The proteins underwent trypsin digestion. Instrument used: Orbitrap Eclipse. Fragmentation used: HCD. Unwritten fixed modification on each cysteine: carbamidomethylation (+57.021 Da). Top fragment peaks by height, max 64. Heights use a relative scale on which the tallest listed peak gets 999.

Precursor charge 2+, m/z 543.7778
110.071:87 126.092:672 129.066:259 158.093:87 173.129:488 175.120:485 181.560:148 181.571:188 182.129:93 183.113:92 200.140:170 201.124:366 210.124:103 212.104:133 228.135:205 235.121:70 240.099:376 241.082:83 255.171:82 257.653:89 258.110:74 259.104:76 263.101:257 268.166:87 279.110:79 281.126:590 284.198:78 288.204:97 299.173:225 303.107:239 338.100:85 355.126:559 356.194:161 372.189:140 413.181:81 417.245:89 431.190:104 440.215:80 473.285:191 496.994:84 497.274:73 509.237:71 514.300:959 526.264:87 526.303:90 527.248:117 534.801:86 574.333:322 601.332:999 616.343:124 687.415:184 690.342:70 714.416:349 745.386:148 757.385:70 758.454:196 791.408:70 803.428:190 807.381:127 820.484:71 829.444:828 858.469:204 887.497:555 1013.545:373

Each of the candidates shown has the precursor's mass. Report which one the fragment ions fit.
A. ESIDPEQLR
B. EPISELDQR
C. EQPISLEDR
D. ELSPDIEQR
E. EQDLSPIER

Final answer: E, EQDLSPIER.

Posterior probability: 99%
Peak identities:
  158.09 y_1-NH3
  175.12 y_1
  240.10 b_2-H2O
  241.08 b_2-NH3
  257.65 y_4^2
  258.11 b_2
  355.13 b_3-H2O
  417.25 y_3
  497.27 y_4-NH3
  514.30 y_4
  601.33 y_5
  714.42 y_6
  829.44 y_7